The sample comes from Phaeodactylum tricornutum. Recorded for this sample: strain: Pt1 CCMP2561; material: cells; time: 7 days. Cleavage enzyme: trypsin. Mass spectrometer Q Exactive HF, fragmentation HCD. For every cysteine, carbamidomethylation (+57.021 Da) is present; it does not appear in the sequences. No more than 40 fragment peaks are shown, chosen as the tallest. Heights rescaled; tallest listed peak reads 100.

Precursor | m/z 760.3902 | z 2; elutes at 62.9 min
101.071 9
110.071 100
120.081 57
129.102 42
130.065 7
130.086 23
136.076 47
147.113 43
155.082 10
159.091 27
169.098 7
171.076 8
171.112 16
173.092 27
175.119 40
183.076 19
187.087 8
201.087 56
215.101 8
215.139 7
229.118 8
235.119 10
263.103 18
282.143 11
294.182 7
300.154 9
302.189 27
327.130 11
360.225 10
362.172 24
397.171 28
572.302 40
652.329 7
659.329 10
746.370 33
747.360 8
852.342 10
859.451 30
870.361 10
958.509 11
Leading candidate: EAVDFVLSSPDNVK, probability 0.90
Theoretical neutral mass: 1518.7566 Da | Cleavages seen: 9 of 13 | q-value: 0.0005
Ion assignments: {"120.08": "immonium F", "129.10": "y1-H2O", "130.09": "y1-NH3", "147.11": "y1", "171.11": "internal AV", "173.09": "a2", "183.08": "b2-H2O", "201.09": "b2", "215.10": "internal VD", "263.10": "internal DF", "282.14": "b3-H2O", "300.15": "b3", "327.13": "internal PDN", "360.23": "y3", "362.17": "internal VDF", "397.17": "b4-H2O", "572.30": "y5", "659.33": "y6", "746.37": "y7", "859.45": "y8", "958.51": "y9"}